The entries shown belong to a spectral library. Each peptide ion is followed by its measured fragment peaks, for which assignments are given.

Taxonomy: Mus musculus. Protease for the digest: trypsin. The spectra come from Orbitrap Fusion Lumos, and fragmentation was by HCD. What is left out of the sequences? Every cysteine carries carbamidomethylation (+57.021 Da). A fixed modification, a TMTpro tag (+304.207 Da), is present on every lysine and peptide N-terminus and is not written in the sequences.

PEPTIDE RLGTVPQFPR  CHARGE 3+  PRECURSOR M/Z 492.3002
	110.071 / 8.8
	112.087 / 5.4 imm R-NH3
	115.086 / 11.3
	120.081 / 19.8 imm F
	136.075 / 9.6
	140.082 / 7.2
	158.093 / 7.9 y1-NH3
	175.119 / 17.9 y1
	178.054 / 5.8
	178.261 / 57.6
	226.119 / 15.5
	230.170 / 6.1
	231.161 / 9.5 b1++
	255.146 / 33.8 y2-NH3
	272.172 / 21.3 y2
	305.216 / 12.3 intact tag
	322.679 / 16.1 y5++
	323.225 / 9.8
	344.226 / 5.9
	366.739 / 5.8 b4++
	373.188 / 7.4 int PQF
	402.212 / 8.8 y3-NH3
	402.275 / 9.7
	404.283 / 9.3
	416.272 / 21.7 b5++
	419.241 / 8.8 y3
	420.993 / 5.5
	421.993 / 13.3
	444.290 / 5.5
	451.321 / 7.7
	464.302 / 7.1
	464.800 / 7.2 b6++
	473.312 / 14.2
	477.625 / 6.3
	514.832 / 13.4
	517.368 / 5.6
	528.828 / 39.2 b7++
	547.299 / 7.2 y4
	588.365 / 12.8
	602.365 / 16.1 b8++
	614.396 / 6.5 b3-NH3
	627.326 / 6.4 y5-NH3
	644.352 / 70.3 y5
	644.410 / 5.7
	649.365 / 6.5
	650.368 / 6.5
	650.873 / 11.5
	651.374 / 12.2
	651.873 / 12.9
	657.877 / 21.6
	658.378 / 36.7
	659.383 / 55.8
	659.884 / 100.0
	673.383 / 10.1
	673.880 / 16.3
	675.388 / 11.2
	697.432 / 6.1
	715.442 / 17.5 b4-NH3
	814.513 / 5.6 b5-NH3
	823.453 / 5.8
	901.490 / 17.2 y8
	1014.578 / 24.9 y9
	1046.600 / 9.1
	1056.646 / 8.8 b7
Chance of being right: 99%

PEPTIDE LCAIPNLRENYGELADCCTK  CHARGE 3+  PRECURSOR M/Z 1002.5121
	175.156 / 4.4
	178.166 / 6.8
	178.258 / 22.4
	212.102 / 7.6 int PN
	230.171 / 52.0
	232.075 / 6.0 int CA
	232.177 / 20.5
	305.215 / 52.1 intact tag
	325.187 / 4.6 int IPN
	345.159 / 8.7 int CAI
	388.288 / 13.8
	390.304 / 28.4 a1
	418.299 / 69.5 b1
	451.321 / 43.6 y1
	464.261 / 9.0
	481.256 / 5.0
	487.320 / 4.3
	550.335 / 9.5 a2
	552.369 / 21.2 y2
	558.358 / 7.0
	578.330 / 48.1 b2
	621.372 / 21.6 a3
	648.366 / 5.0
	649.367 / 97.6 b3
	686.390 / 4.8 b9++
	712.295 / 5.8
	712.398 / 18.3 y3
	714.305 / 4.6
	716.308 / 5.3
	734.457 / 28.0 a4
	761.450 / 4.9
	762.452 / 100.0 b4
	872.431 / 59.7 y4
	903.982 / 5.8
	917.978 / 13.7 b13++
	960.524 / 4.9
	973.547 / 4.6 b6
	974.519 / 9.4 b14++
	987.457 / 21.4 y5
	996.841 / 9.5 precursor-NH3+++
	1010.034 / 5.5 b15++
	1017.500 / 4.3
	1058.492 / 24.4 y6
	1067.551 / 25.7 b16++
	1073.497 / 5.7
	1086.628 / 5.4 b7
	1122.542 / 30.9 y16++
	1171.584 / 10.7 y7
	1179.588 / 4.6
	1214.602 / 6.8 y18++
	1228.072 / 4.3
	1278.604 / 5.5
	1286.605 / 5.2
	1294.620 / 11.9 y19++
	1351.666 / 7.3
	1357.625 / 9.8
	1372.649 / 14.8
	1380.170 / 5.9
	1388.683 / 8.0
	1414.697 / 4.5
	1415.191 / 13.6
	1423.200 / 18.0
	1423.697 / 47.1
	1973.953 / 4.7
Chance of being right: 99%